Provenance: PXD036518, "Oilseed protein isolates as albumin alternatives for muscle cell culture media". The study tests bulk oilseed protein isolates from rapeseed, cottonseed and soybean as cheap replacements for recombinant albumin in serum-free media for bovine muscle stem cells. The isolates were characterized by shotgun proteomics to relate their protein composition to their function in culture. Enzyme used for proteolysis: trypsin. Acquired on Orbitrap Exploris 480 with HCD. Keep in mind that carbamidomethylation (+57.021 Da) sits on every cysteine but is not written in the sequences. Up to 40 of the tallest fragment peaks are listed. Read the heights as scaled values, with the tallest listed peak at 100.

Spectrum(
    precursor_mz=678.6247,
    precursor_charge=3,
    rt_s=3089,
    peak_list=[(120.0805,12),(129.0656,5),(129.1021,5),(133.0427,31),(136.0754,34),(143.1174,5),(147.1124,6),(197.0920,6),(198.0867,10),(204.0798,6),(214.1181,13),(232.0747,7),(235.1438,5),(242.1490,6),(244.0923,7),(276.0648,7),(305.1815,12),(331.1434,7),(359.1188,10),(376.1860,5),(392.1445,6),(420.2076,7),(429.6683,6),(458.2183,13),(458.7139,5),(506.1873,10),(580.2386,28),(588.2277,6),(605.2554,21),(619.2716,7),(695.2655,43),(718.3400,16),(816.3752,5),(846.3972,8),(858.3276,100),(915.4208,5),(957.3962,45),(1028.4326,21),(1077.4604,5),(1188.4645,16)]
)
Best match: VNEDFLQCAVYDCDSAK
Confidence: 99%
Intensity explained: 89%; Residues whose order the peaks leave open: V1-N2, E3-F5, S15-A16
Assigned peaks: y1 147.11, y3 305.18, y4 420.21, y5 580.24, y6 695.27, y7 858.33, y7++ 429.67, y8 957.40, y9 1028.43, y10 1188.46, b2 214.12, b5 605.26, b6 718.34, b7 846.40, b9 1077.46, y1-H2O 129.10, b2-NH3 197.09, b5-NH3 588.23, int CA-CO 204.08, int CA 232.07, int LQ 242.15, int NE 244.09, int DC 276.06, int CAV 331.14, int NED 359.12, int DFL 376.19, int EDF 392.14, int NEDF 506.19, Imm-F 120.08, Imm-C(cam) 133.04, Imm-Y 136.08